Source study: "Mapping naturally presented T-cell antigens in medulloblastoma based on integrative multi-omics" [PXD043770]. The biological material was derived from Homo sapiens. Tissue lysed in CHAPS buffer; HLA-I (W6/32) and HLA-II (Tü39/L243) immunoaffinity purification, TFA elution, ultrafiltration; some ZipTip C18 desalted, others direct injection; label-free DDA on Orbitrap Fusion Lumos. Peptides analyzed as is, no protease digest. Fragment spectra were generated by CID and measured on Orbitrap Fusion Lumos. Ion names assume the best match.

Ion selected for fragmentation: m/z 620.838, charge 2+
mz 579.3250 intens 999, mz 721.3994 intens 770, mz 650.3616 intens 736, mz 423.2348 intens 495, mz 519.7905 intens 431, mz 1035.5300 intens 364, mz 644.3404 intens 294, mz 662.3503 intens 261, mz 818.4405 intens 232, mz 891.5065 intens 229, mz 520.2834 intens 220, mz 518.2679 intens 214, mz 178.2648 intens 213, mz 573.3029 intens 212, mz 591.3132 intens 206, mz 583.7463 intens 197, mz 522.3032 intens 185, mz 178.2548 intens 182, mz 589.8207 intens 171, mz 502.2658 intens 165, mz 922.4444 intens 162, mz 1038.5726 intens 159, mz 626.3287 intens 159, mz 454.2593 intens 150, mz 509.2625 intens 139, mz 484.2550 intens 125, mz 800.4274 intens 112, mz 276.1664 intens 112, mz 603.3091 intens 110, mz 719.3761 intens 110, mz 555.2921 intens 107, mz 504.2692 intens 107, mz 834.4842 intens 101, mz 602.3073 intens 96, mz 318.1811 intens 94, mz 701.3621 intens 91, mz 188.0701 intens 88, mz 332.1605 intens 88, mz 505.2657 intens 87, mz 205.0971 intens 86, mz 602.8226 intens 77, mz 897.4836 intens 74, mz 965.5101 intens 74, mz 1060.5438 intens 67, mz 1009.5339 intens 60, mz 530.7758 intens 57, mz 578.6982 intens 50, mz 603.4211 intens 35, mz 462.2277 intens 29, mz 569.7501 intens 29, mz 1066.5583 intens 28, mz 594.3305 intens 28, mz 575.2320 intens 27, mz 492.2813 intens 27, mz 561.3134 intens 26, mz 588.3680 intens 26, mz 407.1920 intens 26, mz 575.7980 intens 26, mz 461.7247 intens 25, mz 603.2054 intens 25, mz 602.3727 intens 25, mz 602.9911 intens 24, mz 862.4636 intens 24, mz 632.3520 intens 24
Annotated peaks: {"y5": 579.33, "y7": 721.40, "y6": 650.36, "y3": 423.23, "y10++": 519.79, "b7-H2O": 644.34, "b7": 662.35, "b9": 818.44, "y9": 891.51, "b6-H2O": 573.30, "b6": 591.31, "y4": 522.30, "b5-H2O": 502.27, "y10": 1038.57, "b9-H2O": 800.43, "y2": 276.17, "b8": 719.38, "y8": 834.48, "b8-H2O": 701.36, "b3-H2O": 332.16, "b10": 965.51, "b11": 1066.56, "y5-H2O": 561.31, "b4": 407.19, "y6-H2O": 632.35}
Assignment: TTFGLAAGVFTR - 99%
Formula: C57H89N15O16; Monoisotopic mass: 1239.6612 Da; Explained intensity: 62%; Protein: 4-trimethylaminobutyraldehyde dehydrogenase (ALDH9A1, P49189); Position in protein: 415-426; Organism: Homo sapiens; Observed mass: 1239.661 Da; Residues whose order the peaks leave open: none
Likely interfering peptide: TEFQM[+15.9949]RLLW/2 at m/z 620.31, with y1 205.10, y2 318.18, y6 862.46, b7 922.44, y7 1009.53, b8 1035.53